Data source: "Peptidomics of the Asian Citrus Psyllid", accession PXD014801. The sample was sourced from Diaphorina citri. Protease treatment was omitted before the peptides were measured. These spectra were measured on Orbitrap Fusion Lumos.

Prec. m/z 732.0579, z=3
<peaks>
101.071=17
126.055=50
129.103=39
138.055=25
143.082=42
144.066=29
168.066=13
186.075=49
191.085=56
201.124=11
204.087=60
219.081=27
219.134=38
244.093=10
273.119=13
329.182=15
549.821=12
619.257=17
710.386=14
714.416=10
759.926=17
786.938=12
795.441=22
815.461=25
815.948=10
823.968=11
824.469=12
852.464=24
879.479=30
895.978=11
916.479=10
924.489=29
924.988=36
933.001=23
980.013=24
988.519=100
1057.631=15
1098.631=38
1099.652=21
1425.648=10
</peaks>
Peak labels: b20++ (988.519), a2+ (191.085), y2+ (219.134), b19++ isotope (924.988), b19++ (924.489), b2+ (219.081), b17++ (852.464), b20-NH3++ (980.013), b16++ (795.441), b15++ (759.926), Imm-Q (101.071), y3-H2O+ (329.182), b14++ (710.386), internal-GSQ (273.119), y2-H2O+ (201.124), b18++ (895.978)
Peptide: SMGSQSGKTSKKIVVANSGQLS, 0.90
Chemical formula: C90H160N28O33S
Theoretical neutral mass: 2193.1423 Da
Error: +4.3 ppm
Bonds covered: 8 of 21
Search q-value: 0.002